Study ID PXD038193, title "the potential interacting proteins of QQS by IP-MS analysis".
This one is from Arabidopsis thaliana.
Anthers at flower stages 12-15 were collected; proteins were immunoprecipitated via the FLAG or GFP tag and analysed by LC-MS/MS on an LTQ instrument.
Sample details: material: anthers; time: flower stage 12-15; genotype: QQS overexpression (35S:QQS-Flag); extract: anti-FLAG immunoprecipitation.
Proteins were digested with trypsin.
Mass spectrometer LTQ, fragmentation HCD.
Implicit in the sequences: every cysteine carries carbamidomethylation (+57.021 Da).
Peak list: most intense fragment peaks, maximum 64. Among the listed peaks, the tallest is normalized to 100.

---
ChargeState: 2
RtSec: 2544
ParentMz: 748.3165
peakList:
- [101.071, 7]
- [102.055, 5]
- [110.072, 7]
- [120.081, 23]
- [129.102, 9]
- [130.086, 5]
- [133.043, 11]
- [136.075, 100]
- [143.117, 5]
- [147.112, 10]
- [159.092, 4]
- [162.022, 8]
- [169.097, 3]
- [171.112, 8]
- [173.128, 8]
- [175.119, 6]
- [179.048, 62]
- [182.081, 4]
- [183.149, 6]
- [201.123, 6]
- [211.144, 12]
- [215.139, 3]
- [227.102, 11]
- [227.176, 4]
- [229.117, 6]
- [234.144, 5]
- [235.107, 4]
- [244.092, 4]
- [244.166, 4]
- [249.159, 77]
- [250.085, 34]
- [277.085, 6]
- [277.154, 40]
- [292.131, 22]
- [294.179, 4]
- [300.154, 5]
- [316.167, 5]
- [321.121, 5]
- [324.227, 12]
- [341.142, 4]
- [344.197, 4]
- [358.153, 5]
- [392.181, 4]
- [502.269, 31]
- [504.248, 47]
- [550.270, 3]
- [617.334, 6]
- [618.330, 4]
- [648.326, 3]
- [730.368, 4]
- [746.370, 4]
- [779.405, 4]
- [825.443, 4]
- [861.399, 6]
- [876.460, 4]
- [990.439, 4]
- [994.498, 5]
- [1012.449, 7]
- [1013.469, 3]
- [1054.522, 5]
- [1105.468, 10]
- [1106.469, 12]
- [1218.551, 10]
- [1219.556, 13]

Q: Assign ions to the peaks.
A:
| m/z | ion |
|---|---|
| 179.048 | y1 |
| 250.085 | y2 |
| 321.121 | y3 |
| 171.112 | b2 |
| 300.154 | b3 |
| 1012.449 | b9 |
| 143.117 | a2 |
| 316.167 | PAF internal |
| 102.055 | imm. E |
| 120.081 | imm. F |
| 133.043 | imm. C(cam) |
| 136.075 | imm. Y |

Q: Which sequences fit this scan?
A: GIEM[+15.9949]YSPAFYAAC
Confidence in the match: very strong
Alternative assignments: none in contention

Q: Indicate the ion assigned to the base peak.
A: m/z 136.075 = imm. Y; the immonium ion of tyrosine.

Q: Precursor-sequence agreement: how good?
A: Taking 748.3152 as the calculated m/z, the error equals +1.7 ppm.